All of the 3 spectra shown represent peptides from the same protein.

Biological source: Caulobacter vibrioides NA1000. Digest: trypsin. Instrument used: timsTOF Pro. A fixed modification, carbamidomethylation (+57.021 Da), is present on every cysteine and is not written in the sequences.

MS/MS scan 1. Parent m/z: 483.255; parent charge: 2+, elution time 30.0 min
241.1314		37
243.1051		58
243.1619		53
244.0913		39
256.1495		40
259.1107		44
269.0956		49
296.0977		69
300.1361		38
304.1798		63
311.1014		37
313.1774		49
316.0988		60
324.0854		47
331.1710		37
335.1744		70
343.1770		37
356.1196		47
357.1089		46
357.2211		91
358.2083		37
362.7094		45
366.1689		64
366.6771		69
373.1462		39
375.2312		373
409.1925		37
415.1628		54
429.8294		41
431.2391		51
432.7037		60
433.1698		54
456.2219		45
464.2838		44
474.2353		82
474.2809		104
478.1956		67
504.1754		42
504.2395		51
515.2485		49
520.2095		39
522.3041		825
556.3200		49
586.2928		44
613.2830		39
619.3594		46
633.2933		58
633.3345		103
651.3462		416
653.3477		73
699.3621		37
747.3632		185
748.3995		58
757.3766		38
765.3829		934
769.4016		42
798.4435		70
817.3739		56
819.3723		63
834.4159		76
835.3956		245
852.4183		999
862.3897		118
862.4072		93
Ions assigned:
| m/z | ion |
|---|---|
| 244.0913 | int(NE) |
| 357.2211 | y3-H2O |
| 358.2083 | y3-NH3 |
| 375.2312 | y3 |
| 522.3041 | y4 |
| 633.3345 | y5-H2O |
| 651.3462 | y5 |
| 765.3829 | y6 |
| 834.4159 | y7-H2O |
| 835.3956 | y7-NH3 |
| 852.4183 | y7 |
Ranked matches:
1) LSNEFSLR: secure, 99%

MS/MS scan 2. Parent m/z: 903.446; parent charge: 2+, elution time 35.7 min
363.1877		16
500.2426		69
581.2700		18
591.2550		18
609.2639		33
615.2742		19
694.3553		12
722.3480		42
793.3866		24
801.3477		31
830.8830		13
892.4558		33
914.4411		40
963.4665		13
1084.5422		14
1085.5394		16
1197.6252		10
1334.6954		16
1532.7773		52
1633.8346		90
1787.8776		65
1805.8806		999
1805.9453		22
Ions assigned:
| m/z | ion |
|---|---|
| 363.1877 | y3 |
| 500.2426 | y4 |
| 581.2700 | a6 |
| 591.2550 | b6-H2O |
| 609.2639 | b6 |
| 615.2742 | y5 |
| 694.3553 | a7 |
| 722.3480 | b7 |
| 793.3866 | b8 |
| 801.3477 | y6 |
| 892.4558 | b9 |
| 914.4411 | y7 |
| 1084.5422 | y9 |
| 1085.5394 | y9+i |
| 1197.6252 | y10 |
| 1334.6954 | y11 |
| 1532.7773 | y13 |
| 1633.8346 | y14 |
| 1805.8806 | parent |
Ranked matches:
1) GDTPTHLAVIWDHSEK: secure, 99%

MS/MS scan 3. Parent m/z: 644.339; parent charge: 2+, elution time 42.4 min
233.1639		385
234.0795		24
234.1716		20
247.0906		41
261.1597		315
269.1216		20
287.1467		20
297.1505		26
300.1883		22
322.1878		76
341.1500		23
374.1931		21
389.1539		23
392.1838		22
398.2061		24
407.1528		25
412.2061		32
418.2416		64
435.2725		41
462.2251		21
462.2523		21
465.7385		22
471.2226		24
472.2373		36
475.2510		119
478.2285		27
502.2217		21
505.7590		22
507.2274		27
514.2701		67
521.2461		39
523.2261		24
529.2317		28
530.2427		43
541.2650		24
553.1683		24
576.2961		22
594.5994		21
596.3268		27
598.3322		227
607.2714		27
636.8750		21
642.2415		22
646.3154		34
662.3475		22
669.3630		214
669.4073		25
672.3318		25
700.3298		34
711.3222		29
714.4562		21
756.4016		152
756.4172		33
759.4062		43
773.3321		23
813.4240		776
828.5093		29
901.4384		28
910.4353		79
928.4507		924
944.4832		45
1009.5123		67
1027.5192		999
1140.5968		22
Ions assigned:
| m/z | ion |
|---|---|
| 233.1639 | a2 |
| 261.1597 | b2 |
| 322.1878 | y2 |
| 398.2061 | y7-H2O(2+) |
| 418.2416 | y3-NH3 |
| 435.2725 | y3 |
| 475.2510 | b4 |
| 505.7590 | y9-NH3(2+) |
| 514.2701 | y9(2+) |
| 598.3322 | y4 |
| 669.3630 | y5 |
| 672.3318 | b7-H2O |
| 756.4016 | y6 |
| 813.4240 | y7 |
| 910.4353 | y8-H2O |
| 928.4507 | y8 |
| 1009.5123 | y9-H2O |
| 1027.5192 | y9 |
| 1140.5968 | y10 |
Ranked matches:
1) FLVDGSAYLFR: secure, 99%

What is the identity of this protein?
DNA polymerase I (polA, A0A0H3CCK5).

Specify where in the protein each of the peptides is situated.
FLVDGSAYLFR (25-35), GDTPTHLAVIWDHSEK (71-86), LSNEFSLR (586-593).

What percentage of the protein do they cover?
4% of the protein: 35 of 963 residues.